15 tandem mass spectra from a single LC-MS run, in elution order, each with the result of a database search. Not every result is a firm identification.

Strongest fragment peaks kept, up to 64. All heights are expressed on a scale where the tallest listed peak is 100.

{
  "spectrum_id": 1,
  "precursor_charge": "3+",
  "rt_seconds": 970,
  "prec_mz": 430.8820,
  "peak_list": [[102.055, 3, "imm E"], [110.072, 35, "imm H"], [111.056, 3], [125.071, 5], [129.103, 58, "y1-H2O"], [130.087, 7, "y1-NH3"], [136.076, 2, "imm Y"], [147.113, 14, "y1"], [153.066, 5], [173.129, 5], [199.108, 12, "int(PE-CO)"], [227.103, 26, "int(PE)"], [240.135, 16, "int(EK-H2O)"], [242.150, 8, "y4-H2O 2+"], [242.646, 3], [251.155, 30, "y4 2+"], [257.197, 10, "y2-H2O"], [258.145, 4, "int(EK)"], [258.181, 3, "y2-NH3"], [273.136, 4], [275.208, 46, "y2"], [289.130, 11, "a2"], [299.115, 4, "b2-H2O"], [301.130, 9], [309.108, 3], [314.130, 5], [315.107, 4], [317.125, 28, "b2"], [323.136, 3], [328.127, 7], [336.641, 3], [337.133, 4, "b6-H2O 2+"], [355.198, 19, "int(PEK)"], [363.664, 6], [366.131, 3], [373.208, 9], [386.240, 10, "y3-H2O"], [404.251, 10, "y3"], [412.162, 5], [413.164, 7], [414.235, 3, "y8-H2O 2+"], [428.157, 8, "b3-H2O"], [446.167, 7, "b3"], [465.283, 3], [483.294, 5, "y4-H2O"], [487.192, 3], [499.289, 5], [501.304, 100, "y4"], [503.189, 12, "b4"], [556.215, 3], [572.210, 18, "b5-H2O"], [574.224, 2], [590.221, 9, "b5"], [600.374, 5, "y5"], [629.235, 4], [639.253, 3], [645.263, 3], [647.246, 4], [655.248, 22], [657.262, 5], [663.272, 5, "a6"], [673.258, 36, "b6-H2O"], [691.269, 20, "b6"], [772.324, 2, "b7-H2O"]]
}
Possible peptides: {"H(+15.99)YEGSTVPEKK": "likely"}

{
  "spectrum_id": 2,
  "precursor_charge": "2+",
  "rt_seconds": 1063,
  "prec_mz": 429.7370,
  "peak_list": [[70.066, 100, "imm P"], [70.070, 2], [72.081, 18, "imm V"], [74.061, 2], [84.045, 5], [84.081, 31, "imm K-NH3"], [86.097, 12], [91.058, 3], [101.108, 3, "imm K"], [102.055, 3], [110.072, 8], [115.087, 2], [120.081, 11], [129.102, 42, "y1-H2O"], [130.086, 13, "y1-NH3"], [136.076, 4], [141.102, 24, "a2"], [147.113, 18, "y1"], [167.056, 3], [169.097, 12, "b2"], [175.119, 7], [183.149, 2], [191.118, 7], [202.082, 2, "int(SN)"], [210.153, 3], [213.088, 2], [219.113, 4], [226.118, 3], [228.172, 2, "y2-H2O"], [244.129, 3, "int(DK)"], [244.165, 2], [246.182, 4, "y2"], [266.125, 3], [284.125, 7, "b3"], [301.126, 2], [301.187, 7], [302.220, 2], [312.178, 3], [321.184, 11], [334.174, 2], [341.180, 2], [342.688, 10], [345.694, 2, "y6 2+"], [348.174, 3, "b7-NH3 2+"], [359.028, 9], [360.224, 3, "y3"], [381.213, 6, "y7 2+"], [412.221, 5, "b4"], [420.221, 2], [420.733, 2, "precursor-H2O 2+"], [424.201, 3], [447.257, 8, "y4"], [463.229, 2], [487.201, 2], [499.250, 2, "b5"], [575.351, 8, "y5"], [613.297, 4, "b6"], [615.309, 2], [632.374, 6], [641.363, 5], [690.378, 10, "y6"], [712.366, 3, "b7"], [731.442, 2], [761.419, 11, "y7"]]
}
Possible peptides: {"PADKSNVK": "near certain"}

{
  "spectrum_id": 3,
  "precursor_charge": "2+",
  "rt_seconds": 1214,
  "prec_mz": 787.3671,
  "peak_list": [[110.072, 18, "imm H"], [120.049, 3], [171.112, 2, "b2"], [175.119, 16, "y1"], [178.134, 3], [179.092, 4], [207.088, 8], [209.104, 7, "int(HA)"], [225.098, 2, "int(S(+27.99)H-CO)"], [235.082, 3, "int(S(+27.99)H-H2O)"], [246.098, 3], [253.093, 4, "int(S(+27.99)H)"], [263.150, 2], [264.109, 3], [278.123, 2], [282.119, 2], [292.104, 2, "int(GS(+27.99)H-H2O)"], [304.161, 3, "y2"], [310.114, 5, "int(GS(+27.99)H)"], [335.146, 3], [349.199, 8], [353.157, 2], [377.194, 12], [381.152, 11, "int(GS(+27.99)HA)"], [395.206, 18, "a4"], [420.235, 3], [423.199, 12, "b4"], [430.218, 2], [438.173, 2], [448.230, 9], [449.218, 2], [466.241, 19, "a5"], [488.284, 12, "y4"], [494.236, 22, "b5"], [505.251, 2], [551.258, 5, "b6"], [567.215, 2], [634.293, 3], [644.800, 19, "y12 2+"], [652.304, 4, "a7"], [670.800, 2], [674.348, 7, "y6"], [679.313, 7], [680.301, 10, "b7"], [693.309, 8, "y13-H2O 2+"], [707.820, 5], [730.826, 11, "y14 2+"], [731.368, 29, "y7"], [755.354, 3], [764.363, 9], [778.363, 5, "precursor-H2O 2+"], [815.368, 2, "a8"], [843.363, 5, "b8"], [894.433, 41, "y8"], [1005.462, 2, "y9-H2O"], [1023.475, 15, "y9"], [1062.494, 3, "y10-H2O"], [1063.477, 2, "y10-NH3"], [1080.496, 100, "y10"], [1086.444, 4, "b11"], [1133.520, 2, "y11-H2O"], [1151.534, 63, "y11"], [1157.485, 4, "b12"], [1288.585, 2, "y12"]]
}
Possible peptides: {"IGS(+27.99)HAGEYGGEALER": "very likely"}

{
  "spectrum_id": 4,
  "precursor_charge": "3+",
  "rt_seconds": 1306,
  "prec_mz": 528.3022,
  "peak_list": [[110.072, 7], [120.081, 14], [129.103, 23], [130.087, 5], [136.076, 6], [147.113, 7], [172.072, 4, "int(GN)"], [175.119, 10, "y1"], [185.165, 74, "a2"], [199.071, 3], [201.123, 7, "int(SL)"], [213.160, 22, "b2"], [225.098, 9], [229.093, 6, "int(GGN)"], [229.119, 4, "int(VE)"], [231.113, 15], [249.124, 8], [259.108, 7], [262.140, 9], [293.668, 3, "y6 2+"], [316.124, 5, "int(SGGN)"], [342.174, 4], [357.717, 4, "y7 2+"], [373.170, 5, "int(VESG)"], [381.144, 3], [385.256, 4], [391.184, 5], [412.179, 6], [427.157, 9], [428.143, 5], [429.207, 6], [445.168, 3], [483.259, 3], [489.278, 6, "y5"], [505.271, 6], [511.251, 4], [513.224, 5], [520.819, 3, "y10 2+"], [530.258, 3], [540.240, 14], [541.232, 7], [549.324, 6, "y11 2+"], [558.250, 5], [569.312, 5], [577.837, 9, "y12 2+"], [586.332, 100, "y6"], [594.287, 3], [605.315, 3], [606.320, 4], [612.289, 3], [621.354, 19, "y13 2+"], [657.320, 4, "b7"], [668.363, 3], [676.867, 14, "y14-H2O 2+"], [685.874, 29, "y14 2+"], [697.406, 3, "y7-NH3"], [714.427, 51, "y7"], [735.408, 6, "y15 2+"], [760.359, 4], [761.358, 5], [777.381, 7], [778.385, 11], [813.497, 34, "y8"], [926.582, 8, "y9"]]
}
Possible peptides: {"LVESGGNLVKPGGSLR": "near certain"}

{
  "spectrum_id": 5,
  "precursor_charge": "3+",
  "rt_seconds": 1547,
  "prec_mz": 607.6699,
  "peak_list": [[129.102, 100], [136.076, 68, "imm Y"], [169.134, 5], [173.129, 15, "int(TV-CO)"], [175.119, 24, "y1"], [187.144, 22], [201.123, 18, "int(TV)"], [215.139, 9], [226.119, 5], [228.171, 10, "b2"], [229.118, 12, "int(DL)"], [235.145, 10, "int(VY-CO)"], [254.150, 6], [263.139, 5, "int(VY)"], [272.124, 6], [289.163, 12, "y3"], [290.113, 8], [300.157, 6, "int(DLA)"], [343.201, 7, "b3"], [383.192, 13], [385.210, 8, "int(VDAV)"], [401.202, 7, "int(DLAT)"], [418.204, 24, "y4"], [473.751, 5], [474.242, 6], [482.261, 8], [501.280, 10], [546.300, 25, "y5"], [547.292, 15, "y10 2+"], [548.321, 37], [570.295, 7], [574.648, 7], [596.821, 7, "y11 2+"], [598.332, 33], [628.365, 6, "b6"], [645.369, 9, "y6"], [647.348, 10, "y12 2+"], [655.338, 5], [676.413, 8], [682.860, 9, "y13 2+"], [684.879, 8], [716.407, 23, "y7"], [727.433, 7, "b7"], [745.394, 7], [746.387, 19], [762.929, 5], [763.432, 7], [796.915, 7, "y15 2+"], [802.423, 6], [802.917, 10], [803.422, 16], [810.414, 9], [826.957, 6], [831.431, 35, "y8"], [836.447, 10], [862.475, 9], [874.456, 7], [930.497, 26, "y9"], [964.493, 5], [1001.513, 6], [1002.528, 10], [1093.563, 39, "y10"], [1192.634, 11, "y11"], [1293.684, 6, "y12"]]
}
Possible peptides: {"VKDLATVYVDAVKEGGR selected as M+1": "near certain"}

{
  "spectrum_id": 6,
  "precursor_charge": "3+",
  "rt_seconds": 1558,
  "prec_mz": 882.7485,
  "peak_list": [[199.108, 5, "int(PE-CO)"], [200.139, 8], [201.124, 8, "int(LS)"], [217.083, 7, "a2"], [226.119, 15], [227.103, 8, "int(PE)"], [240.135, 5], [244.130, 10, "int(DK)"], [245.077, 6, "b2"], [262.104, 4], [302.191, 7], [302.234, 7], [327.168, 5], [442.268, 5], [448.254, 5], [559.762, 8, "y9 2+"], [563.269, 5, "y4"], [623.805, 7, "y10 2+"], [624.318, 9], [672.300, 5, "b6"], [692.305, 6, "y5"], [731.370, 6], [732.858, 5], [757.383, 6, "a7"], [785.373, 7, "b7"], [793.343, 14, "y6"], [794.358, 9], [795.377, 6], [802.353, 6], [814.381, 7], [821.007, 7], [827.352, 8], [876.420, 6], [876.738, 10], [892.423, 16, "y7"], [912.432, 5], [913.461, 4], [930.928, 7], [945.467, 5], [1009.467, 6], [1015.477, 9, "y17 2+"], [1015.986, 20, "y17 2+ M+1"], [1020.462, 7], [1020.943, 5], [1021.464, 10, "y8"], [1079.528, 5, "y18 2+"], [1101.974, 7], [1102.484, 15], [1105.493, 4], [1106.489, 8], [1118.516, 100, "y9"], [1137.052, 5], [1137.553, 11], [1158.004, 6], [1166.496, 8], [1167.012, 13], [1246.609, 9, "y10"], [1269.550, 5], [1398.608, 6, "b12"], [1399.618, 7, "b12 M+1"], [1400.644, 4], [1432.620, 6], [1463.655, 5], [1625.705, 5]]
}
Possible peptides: {"DEQNKGLSFYTDKPEVTEEQMR selected as M+2": "near certain"}

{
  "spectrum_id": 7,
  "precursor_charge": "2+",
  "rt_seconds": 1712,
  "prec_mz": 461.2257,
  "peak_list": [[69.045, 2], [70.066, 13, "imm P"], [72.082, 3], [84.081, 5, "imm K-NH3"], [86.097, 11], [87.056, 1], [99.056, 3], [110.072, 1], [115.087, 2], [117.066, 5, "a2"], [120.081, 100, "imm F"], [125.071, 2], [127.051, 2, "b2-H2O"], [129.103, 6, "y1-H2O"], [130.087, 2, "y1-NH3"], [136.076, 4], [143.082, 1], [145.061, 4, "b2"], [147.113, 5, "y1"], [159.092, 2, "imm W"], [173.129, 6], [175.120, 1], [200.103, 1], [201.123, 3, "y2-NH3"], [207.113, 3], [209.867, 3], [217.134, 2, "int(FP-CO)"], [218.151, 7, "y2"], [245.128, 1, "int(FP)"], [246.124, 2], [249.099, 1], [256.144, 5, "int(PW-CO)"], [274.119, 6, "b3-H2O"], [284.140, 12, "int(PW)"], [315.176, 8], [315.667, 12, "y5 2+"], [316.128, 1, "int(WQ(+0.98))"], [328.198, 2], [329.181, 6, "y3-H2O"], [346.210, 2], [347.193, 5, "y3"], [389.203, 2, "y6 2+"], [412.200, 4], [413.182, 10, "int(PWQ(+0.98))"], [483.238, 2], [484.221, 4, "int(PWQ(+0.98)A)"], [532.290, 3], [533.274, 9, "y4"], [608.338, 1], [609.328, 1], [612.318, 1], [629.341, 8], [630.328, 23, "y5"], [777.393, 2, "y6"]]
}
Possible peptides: {"GSFPWQ(+0.98)AK": "very likely"}

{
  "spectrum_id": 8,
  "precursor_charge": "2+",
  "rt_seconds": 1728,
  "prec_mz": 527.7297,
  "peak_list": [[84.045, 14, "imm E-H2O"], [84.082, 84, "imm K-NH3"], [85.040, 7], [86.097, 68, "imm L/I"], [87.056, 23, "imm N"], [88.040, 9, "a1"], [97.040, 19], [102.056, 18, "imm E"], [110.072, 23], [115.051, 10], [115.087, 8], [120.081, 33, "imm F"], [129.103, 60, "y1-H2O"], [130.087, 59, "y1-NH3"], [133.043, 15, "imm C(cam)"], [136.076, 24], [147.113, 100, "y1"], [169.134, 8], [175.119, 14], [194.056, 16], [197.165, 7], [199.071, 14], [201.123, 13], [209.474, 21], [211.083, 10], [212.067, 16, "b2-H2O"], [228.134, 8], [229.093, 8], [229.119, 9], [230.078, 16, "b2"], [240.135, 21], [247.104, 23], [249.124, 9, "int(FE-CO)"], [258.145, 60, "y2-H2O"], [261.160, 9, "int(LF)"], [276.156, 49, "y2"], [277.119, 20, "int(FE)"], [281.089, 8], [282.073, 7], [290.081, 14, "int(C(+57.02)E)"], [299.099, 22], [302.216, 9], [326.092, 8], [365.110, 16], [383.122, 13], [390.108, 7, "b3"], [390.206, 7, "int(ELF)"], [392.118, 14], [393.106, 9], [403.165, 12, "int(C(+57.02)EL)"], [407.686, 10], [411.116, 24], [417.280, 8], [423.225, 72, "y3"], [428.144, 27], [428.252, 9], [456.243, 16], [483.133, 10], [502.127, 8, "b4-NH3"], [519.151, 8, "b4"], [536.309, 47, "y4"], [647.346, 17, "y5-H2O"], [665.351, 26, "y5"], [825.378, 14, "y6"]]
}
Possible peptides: {"(+27.99)-SNC(+57.02)ELFEK": "very likely"}

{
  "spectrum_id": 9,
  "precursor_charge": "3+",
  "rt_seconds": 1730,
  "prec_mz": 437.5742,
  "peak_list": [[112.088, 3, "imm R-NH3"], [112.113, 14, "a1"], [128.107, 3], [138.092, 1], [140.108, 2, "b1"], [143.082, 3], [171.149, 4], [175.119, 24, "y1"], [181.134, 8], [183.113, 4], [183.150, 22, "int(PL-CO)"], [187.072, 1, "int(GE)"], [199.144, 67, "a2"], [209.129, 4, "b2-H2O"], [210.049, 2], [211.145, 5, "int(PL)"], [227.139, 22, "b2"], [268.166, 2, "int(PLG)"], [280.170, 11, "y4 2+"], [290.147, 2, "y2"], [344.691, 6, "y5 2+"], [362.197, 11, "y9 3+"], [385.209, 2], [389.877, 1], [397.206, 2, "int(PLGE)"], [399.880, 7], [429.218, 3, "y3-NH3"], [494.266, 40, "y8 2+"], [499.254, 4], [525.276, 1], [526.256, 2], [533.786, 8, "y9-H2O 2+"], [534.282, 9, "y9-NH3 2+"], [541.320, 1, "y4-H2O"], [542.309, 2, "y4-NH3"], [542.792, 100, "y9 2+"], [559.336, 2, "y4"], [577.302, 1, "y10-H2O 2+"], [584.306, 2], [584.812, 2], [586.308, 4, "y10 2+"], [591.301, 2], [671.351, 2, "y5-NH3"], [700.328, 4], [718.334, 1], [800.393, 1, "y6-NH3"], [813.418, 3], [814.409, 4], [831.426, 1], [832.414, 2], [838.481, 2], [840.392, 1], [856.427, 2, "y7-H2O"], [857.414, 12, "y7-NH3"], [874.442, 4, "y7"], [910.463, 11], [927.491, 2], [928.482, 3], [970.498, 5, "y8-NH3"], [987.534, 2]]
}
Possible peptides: {"(+26.02)-LSPLGEELRDR": "very likely"}

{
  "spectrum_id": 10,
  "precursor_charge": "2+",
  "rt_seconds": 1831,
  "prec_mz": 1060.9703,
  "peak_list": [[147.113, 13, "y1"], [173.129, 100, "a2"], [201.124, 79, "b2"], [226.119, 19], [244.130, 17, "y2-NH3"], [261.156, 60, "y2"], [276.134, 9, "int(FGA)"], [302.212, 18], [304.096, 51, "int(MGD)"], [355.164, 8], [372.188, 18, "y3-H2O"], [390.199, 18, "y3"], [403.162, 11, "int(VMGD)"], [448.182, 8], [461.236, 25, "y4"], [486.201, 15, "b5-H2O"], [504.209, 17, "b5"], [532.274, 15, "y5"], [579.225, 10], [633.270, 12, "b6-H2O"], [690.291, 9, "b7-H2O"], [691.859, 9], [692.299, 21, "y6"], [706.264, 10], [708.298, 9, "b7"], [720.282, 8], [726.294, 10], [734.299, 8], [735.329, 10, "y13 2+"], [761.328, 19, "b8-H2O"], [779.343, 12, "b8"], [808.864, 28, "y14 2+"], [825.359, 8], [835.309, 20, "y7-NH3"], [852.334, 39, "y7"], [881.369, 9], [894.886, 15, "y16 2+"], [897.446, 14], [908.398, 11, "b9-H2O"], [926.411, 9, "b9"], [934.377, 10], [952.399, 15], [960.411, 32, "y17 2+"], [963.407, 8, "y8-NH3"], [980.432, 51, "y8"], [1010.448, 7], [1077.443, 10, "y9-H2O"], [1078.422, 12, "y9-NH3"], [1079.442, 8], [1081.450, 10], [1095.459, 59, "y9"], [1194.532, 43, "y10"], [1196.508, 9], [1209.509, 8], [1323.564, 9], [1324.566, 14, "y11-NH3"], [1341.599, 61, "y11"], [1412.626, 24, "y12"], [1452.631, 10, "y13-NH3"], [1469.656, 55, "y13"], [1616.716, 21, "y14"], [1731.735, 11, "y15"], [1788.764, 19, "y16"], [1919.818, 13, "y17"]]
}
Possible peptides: {"TVMGDFGAFVDKC(+57.02)C(+57.02)AAENK selected as M+1": "near certain"}

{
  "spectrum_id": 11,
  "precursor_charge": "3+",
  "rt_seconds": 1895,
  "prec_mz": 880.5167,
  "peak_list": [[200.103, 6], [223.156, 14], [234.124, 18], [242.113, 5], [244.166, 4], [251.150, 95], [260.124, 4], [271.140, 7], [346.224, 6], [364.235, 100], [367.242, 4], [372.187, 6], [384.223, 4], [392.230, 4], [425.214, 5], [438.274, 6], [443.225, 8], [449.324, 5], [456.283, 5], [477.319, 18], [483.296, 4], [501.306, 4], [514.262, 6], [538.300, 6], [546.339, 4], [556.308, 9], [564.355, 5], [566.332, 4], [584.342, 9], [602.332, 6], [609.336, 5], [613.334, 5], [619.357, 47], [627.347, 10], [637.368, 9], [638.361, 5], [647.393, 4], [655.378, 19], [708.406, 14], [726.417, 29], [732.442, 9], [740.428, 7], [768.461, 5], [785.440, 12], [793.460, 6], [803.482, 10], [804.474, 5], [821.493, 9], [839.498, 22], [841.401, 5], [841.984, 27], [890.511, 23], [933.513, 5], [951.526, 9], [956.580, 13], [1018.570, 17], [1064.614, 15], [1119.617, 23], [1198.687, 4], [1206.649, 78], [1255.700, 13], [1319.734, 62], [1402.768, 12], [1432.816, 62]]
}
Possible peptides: no confident match

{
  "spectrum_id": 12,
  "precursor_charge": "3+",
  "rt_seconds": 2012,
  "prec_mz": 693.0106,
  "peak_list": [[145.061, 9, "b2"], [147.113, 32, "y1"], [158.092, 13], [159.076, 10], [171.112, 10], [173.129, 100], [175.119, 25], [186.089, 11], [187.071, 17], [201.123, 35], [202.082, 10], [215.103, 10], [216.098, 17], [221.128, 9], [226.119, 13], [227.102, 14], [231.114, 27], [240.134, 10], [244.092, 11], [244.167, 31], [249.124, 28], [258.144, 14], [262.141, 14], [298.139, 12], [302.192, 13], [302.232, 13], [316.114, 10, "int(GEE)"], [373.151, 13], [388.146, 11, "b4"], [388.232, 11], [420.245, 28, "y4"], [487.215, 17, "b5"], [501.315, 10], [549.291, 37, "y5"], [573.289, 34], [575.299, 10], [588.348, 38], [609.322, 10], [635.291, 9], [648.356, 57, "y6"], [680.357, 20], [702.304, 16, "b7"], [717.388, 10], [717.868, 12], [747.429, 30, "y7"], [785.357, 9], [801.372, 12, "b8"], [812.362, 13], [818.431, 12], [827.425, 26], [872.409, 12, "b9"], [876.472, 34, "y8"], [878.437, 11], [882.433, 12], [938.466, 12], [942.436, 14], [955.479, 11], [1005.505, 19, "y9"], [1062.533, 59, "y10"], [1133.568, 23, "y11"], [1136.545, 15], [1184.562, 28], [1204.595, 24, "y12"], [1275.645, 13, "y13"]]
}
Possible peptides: {"GSQDVSQVAAAGEEVVESSVK selected as M+1": "near certain"}

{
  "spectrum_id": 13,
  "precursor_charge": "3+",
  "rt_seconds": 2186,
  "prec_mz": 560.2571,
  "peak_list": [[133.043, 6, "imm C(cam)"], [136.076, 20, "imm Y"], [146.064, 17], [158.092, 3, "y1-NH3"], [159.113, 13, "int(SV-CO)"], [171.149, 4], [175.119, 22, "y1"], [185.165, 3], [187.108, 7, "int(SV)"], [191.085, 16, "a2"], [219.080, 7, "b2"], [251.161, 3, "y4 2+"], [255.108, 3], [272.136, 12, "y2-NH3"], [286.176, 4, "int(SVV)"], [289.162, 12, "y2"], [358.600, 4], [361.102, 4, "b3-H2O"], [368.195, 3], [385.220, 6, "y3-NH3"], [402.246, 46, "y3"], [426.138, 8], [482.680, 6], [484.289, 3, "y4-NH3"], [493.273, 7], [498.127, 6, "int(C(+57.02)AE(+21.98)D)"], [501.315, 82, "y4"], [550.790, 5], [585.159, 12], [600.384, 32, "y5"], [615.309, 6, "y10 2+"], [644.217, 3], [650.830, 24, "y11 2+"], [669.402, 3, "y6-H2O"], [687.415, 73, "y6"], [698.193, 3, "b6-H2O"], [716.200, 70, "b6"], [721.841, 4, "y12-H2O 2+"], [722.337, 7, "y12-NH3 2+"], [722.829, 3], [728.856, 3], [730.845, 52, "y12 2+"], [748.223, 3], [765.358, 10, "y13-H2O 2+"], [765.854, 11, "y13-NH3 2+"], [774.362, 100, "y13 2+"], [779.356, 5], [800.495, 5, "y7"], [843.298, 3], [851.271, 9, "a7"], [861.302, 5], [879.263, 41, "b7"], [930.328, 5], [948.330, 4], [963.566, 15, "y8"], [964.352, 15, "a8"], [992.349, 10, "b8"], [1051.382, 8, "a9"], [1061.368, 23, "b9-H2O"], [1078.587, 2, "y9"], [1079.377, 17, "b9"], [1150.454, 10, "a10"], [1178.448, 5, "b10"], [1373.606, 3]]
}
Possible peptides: {"MSC(+57.02)AEDYLSVVLNR + a sodium ion in place of a proton (+21.982 Da) (site open)": "very likely"}

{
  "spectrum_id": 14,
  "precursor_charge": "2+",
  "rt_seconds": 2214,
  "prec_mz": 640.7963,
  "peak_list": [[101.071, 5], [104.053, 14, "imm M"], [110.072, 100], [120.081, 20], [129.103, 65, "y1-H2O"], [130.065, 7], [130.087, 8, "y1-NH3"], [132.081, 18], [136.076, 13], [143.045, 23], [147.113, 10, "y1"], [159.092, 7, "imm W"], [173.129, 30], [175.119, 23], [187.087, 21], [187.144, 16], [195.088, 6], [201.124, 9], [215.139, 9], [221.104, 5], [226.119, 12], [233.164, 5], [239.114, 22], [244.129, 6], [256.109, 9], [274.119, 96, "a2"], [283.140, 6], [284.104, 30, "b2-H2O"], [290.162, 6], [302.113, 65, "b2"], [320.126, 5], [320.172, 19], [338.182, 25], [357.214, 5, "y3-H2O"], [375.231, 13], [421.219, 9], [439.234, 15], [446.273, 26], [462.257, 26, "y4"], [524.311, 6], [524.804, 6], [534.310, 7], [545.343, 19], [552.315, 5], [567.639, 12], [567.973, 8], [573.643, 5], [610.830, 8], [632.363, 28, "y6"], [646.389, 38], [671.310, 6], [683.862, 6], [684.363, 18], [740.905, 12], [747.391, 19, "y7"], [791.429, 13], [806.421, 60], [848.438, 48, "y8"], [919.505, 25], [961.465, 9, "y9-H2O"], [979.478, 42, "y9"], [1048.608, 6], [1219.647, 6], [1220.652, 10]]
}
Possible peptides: {"DWMTDGISS(+27.99)LK": "very likely"}

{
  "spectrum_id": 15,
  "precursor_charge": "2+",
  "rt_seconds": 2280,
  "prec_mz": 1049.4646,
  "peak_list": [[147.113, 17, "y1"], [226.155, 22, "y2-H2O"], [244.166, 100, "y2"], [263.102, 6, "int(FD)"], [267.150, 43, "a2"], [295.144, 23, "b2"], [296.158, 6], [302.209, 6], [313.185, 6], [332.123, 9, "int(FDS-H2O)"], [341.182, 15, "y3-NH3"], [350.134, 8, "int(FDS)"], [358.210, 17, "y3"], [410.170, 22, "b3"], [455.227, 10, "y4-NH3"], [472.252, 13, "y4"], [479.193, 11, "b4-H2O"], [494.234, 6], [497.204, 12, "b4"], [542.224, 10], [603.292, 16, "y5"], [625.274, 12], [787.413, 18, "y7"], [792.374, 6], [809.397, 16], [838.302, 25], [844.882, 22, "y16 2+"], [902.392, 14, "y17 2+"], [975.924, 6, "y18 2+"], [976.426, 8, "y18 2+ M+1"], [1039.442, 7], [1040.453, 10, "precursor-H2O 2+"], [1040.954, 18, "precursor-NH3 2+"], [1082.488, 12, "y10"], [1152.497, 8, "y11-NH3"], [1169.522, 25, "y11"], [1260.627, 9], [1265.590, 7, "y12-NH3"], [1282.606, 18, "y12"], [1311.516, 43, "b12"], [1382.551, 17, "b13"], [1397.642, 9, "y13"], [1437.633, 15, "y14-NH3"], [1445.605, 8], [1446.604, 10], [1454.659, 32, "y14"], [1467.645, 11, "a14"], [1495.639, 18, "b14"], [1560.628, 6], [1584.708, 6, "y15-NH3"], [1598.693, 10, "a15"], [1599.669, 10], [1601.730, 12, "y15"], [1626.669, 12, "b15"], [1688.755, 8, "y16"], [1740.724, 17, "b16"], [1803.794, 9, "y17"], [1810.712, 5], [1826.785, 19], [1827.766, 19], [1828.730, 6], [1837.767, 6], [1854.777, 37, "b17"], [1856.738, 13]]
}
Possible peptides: {"FFDSFGDLSSADAIMNNPK with a sodium ion in place of a proton (+21.982 Da); the site is not settled": "very likely"}

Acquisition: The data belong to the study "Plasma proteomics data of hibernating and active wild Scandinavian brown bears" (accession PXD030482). The sample was taken from Ursus arctos arctos. The sample: material: blood plasma (EDTA); extract: 50K MWCO filter permeate. The proteins were cleaved with trypsin. The fragmentation method was HCD, and the measurements were made on Q Exactive HF.